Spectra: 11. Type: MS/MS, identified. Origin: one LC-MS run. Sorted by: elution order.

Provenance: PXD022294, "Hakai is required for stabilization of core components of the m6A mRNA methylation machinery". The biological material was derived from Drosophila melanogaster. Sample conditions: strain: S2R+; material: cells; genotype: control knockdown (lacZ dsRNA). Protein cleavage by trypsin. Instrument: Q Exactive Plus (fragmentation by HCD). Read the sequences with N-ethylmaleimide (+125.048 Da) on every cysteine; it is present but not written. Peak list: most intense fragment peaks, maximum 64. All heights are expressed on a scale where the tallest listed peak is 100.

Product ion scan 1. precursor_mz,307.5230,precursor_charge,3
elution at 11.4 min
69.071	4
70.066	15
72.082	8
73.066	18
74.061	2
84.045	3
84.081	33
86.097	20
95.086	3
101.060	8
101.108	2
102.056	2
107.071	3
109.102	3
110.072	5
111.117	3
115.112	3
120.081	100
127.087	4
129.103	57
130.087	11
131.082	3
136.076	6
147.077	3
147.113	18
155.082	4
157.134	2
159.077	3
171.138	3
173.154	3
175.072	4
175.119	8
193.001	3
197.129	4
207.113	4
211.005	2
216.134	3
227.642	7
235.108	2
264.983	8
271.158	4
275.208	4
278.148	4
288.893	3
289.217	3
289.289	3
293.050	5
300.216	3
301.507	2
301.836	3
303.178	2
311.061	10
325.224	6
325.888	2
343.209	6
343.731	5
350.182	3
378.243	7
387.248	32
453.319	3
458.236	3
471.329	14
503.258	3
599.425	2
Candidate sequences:
#1 FSSKPVKK, probability 0.99
Backbone bonds with an ion: 6 of 7
Stretches of unproven order: P5-V6
Marked peaks:
120.081	imm. F
129.103	y1-18
84.081	imm. K-17
387.248	y7^2
147.113	y1
70.066	imm. P
471.329	y4
130.087	y1-17
72.082	imm. V
378.243	y7-18^2
325.224	int KPV
343.731	y6^2
175.072	int SS
207.113	a2
197.129	int PV
275.208	y2
147.077	int SS-28
300.216	y5^2
216.134	int SK
453.319	y4-18
599.425	y5
101.108	imm. K
235.108	b2
74.061	y1^2

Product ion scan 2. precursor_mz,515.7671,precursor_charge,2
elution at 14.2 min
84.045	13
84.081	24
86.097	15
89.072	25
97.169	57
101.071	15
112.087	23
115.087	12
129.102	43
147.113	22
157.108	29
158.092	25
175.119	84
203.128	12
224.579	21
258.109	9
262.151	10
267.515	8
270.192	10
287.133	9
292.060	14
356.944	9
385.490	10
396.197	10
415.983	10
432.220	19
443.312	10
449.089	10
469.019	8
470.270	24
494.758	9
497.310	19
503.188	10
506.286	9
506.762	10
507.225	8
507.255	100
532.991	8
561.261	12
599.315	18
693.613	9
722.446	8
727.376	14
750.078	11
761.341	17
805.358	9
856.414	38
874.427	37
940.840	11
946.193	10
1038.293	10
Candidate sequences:
#1 RIAEEQER, probability 0.99
Backbone bonds with an ion: 6 of 7
Stretches of unproven order: A3-E4
Marked peaks:
507.255	precursor-17^2
175.119	y1
856.414	b7
874.427	y7
157.108	y1-18
158.092	y1-17
470.270	b4
112.087	imm. R-17
432.220	y3
599.315	b5
761.341	y6
101.071	imm. Q
86.097	imm. L/I
727.376	b6
84.045	imm. E-18
561.261	y4
270.192	b2
506.762	precursor-18^2
287.133	y2-17
258.109	int EQ

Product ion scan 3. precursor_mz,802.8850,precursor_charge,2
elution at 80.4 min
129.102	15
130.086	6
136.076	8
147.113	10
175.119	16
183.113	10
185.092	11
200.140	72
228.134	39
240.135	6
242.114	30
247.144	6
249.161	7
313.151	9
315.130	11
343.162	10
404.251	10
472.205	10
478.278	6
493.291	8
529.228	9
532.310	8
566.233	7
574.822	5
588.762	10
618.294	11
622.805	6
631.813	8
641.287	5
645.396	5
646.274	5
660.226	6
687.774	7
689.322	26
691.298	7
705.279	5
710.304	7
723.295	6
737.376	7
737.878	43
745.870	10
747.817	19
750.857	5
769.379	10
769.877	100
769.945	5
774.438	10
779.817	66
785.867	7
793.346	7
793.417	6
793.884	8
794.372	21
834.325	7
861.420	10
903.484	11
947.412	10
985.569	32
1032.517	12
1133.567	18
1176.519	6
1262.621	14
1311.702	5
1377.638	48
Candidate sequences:
#1 NLDETEEELQKEK, probability 0.99
Backbone bonds with an ion: 11 of 12
Stretches of unproven order: K11-E12
Marked peaks:
200.140	a2
1377.638	y11
228.134	b2
689.322	y11^2
794.372	precursor-17^2
1133.567	y9
129.102	y1-18
1262.621	y10
1032.517	y8
903.484	y7
404.251	y3
774.438	y6
147.113	y1
472.205	b4
745.870	y12^2
343.162	b3
793.884	precursor-18^2
532.310	y4
631.813	y10^2
622.805	y10-18^2
130.086	y1-17
645.396	y5

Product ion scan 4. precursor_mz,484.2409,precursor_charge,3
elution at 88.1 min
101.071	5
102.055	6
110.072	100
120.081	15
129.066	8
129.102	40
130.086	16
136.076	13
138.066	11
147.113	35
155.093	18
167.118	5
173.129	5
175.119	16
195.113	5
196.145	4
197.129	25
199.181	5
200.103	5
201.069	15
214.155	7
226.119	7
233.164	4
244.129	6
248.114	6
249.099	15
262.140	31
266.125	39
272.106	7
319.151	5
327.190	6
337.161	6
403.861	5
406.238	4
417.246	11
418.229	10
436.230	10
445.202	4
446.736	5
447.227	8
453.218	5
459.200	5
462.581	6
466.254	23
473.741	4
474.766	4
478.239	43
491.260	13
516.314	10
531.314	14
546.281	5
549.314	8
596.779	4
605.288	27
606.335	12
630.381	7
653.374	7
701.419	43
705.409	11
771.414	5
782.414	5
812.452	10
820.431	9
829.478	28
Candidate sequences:
#1 QICAQEHVLER, probability 0.99
Backbone bonds with an ion: 7 of 10
Protein's organism: Drosophila melanogaster
Stretches of unproven order: Q1-I2, A4-Q5, L9-E10
Marked peaks:
110.072	imm. H
478.239	precursor-18^3
605.288	y9^2
175.119	y1
491.260	y8^2
417.246	y3
516.314	y4
447.227	y7-17^2
653.374	y5
214.155	a2
102.055	imm. E
327.190	y5^2
446.736	y7-18^2
459.200	b7-18^2
782.414	y6
101.071	a1
403.861	y9^3
596.779	y9-17^2

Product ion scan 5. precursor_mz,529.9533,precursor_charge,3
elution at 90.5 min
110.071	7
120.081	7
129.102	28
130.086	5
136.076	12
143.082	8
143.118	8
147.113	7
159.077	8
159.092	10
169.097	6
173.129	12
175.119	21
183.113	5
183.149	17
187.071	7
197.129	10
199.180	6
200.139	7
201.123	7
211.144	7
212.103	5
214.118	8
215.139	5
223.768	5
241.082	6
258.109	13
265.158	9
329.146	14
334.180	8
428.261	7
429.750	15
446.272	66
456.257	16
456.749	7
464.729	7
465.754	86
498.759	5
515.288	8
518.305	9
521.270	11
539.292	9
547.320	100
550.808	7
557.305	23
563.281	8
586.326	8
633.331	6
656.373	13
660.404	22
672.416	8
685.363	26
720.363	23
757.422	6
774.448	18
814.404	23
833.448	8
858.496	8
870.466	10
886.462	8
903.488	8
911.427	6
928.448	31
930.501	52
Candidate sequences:
#1 GREITQENLTGTLR, probability 0.99
Backbone bonds with an ion: 8 of 13
Stretches of unproven order: G1-I4, G11-L13
Marked peaks:
547.320	y5
446.272	y4
928.448	b8
685.363	b6
814.404	b7
557.305	b5
660.404	y6
175.119	y1
774.448	y7
456.257	b4
258.109	int QE
521.270	b9^2
197.129	int IT-18
265.158	y5-18^2
539.292	b5-18
159.077	int TG
563.281	b10-17^2
886.462	y8-17
334.180	b6-18^2
903.488	y8
428.261	y4-18
464.729	b8^2
757.422	y7-17
911.427	b8-17
215.139	int IT

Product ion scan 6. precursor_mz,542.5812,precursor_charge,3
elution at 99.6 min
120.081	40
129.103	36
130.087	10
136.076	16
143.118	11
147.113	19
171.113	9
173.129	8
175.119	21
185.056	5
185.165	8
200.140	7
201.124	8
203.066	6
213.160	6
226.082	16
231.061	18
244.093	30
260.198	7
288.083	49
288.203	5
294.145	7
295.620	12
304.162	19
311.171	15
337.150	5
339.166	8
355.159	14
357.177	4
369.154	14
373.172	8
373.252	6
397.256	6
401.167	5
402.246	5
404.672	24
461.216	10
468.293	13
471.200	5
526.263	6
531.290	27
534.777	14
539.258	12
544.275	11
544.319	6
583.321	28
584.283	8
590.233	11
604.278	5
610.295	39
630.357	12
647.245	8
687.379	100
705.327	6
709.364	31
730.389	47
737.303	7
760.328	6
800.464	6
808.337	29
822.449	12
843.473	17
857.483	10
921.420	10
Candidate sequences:
#1 KPASFM[Oxidation]TSICDER, probability 0.90
Backbone bonds with an ion: 6 of 12
Stretches of unproven order: K1-F5, M6-S8
Marked peaks:
120.081	imm. F
531.290	b5
175.119	y1
304.162	y2
647.245	y4
760.328	y5
604.278	b10^2

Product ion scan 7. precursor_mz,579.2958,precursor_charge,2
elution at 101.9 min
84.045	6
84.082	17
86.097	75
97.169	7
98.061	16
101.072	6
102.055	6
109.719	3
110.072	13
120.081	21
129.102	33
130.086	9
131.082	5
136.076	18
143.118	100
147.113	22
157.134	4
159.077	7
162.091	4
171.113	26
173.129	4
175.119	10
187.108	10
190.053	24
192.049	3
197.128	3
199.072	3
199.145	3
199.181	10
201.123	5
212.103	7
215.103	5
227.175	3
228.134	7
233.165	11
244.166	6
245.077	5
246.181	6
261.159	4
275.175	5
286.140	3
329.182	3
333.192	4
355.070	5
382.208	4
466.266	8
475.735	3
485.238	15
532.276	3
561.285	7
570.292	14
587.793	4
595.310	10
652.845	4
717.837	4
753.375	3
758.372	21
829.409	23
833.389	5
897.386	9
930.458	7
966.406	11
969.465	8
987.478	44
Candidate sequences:
#1 GIGTAYEGYVK, probability 0.99
Backbone bonds with an ion: 8 of 10
Protein's organism: Drosophila melanogaster
Stretches of unproven order: G1-I2, G8-Y9
Marked peaks:
143.118	a2
86.097	imm. L/I
987.478	y9
129.102	y1-18
171.113	b2
829.409	y7
147.113	y1
758.372	y6
136.076	imm. Y
84.082	imm. K-17
485.238	y9-18^2
570.292	precursor-18^2
595.310	y5
130.086	y1-17
466.266	y4
969.465	y9-18
228.134	b3
930.458	y8
159.077	int GT
84.045	imm. E-18
102.055	imm. E
246.181	y2
131.082	int GT-28
382.208	b5-18
329.182	b4

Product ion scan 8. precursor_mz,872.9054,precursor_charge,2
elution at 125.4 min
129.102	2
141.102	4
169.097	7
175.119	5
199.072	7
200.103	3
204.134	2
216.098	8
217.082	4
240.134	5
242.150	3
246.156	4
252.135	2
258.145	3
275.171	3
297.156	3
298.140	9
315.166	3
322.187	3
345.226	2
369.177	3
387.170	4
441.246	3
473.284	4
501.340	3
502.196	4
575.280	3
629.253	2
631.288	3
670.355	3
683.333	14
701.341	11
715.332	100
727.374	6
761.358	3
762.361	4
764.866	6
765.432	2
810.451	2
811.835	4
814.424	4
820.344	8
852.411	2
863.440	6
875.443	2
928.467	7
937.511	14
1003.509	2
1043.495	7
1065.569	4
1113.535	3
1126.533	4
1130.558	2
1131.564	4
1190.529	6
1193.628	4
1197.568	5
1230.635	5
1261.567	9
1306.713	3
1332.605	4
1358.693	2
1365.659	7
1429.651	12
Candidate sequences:
#1 ESVPAAM[Oxidation]DNICGAVAR, probability 0.99
Backbone bonds with an ion: 13 of 15
Stretches of unproven order: E1-S2, G12-A13
Marked peaks:
715.332	y13^2
683.333	y13-64^2
1429.651	y13
701.341	y6
1261.567	y11
298.140	b3-18
1043.495	y9
928.467	y8
169.097	int PA
1365.659	y13-64
199.072	b2-18
1190.529	y10
764.866	y14^2
240.134	int PAA
175.119	y1
1197.568	y11-64
246.156	y2
814.424	y7
141.102	int PA-28
387.170	int PAAM[Oxidation]
217.082	b2
1332.605	y12
1126.533	y10-64
473.284	y5
502.196	int PAAM[Oxidation]D
242.150	int AVA
631.288	y11^2
345.226	y3
Probable co-eluting peptide: QSVAQVQQIWEQNGK, charge 2, m/z 871.94; its peaks: y2 204.134, b2 216.098, b3 315.166, y5 575.280, y6 761.358, y9 1130.558

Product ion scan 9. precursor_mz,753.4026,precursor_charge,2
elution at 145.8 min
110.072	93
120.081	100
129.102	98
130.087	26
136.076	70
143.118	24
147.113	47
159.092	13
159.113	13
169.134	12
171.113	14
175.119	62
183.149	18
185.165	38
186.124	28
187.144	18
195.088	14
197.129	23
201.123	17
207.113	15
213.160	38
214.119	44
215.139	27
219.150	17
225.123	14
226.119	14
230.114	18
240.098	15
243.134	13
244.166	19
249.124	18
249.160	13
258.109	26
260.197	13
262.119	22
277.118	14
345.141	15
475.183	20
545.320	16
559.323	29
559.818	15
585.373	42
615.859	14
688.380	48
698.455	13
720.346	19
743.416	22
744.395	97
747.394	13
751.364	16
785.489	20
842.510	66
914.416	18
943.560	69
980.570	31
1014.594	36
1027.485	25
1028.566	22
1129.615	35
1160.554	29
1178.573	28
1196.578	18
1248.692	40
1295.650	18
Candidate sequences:
#1 QESFATGSLPITVR, probability 0.99
Backbone bonds with an ion: 9 of 13
Protein's organism: Drosophila melanogaster
Stretches of unproven order: Q1-E2, P10-V13
Marked peaks:
120.081	imm. F
744.395	precursor-18^2
943.560	y9
842.510	y8
175.119	y1
585.373	y5
1248.692	y12
1014.594	y10
258.109	b2
475.183	b4-17
785.489	y7
230.114	a2
345.141	b3
240.098	b2-18
698.455	y6

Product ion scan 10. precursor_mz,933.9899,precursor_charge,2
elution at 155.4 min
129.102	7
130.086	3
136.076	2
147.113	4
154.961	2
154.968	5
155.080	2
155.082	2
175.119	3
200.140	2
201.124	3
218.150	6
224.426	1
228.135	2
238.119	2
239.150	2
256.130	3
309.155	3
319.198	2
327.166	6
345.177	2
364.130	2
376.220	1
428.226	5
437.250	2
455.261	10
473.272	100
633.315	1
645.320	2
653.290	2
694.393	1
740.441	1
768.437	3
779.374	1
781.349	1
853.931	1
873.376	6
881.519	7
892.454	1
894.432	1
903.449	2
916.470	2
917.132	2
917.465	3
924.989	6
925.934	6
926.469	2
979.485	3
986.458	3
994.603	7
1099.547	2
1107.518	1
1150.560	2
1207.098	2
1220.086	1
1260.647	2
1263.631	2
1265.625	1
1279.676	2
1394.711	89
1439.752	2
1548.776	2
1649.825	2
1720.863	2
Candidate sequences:
#1 VRGDINLLICGDPGTAK, probability 0.99
Backbone bonds with an ion: 11 of 16
Protein's organism: Drosophila melanogaster
Stretches of unproven order: V1-D4, I5-L7
Marked peaks:
473.272	y5
1394.711	b12
455.261	y5-18
129.102	y1-18
994.603	b9
881.519	b8
218.150	y2
924.989	precursor-18^2
327.166	int PGTA
873.376	y8
428.226	b4
147.113	y1
130.086	y1-17
986.458	y9
256.130	int PGT
768.437	b7
201.124	y2-17
319.198	y3
228.135	int IN
155.082	int PG
238.119	int PGT-18
645.320	y7
239.150	b2-17
1439.752	y13
200.140	y2-18
1279.676	b11
1099.547	y10
1649.825	b15
1548.776	b14
1720.863	b16
376.220	y4
740.441	a7

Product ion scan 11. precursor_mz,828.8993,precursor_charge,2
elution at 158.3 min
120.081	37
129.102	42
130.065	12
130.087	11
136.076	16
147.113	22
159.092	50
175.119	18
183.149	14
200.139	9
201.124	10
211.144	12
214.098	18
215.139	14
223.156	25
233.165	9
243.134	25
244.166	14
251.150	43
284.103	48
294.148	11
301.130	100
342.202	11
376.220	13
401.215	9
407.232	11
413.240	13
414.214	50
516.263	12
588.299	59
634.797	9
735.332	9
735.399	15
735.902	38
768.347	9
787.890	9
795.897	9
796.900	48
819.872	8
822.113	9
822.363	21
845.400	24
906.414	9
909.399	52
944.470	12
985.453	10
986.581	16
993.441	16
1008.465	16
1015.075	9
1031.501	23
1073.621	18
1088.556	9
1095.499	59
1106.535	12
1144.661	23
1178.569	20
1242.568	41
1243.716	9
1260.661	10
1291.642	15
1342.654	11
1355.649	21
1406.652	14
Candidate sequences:
#1 HLDSSLDYFTALM[Oxidation]K, probability 0.90
Backbone bonds with an ion: 5 of 13
Protein's organism: Drosophila melanogaster
Stretches of unproven order: H1-L2, D3-D7, Y8-A11
Marked peaks:
796.900	precursor-64^2
251.150	b2
129.102	y1-18
120.081	imm. F
223.156	a2
147.113	y1
136.076	imm. Y
1406.652	y12
1342.654	y12-64
294.148	y2
130.087	y1-17
407.232	y3
768.347	b7
Probable co-eluting peptide: WNLFSVSSM[Oxidation]PDTQK, charge 2, m/z 828.39; its peaks: b2 301.130, y3 376.220, b3 414.214, y5 588.299, y6 735.332, y7 822.363, y8 909.399, y9 1008.465, y10 1095.499, y11 1242.568, y12 1355.649